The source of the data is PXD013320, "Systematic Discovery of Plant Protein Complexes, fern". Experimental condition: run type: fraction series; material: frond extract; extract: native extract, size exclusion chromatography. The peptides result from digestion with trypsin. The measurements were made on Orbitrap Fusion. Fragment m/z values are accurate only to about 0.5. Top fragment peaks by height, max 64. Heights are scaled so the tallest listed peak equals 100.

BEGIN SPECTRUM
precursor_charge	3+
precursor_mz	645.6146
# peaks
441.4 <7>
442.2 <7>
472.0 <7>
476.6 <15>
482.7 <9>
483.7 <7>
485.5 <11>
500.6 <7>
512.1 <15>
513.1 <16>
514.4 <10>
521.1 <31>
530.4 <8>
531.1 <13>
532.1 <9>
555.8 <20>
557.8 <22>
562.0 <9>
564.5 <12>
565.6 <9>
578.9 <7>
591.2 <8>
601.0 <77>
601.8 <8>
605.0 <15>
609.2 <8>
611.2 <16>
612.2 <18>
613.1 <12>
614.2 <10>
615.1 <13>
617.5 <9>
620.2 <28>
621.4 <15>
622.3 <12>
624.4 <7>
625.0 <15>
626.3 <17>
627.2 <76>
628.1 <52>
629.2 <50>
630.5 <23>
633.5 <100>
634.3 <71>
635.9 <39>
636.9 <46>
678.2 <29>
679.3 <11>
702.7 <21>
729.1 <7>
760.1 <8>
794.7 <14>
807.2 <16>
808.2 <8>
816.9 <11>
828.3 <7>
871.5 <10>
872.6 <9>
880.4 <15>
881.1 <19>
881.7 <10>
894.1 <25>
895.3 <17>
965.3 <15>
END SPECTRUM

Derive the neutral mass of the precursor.
Using (m/z − 1.00728) × 3, the mass is 1933.822 Da.

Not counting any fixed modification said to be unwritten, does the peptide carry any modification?
No, none.

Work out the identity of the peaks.
y4+ at 531.1, y5+ +F at 678.2, y6+ +E at 807.2, y8+ +AS at 965.3, y10++ +SA at 562.0, y11++ +G at 591.2, b10++ at 485.5, b11++ +A at 521.1, b12++ +S at 564.5, b14++ +EF at 702.7, b15++ +D at 760.1, b16++ +L at 816.9, y4-H2O+ at 513.1, y5+ iso1 at 679.3, y6+ iso1 at 808.2

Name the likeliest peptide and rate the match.
QHGGDMEGSAASEFDLQR, 0.99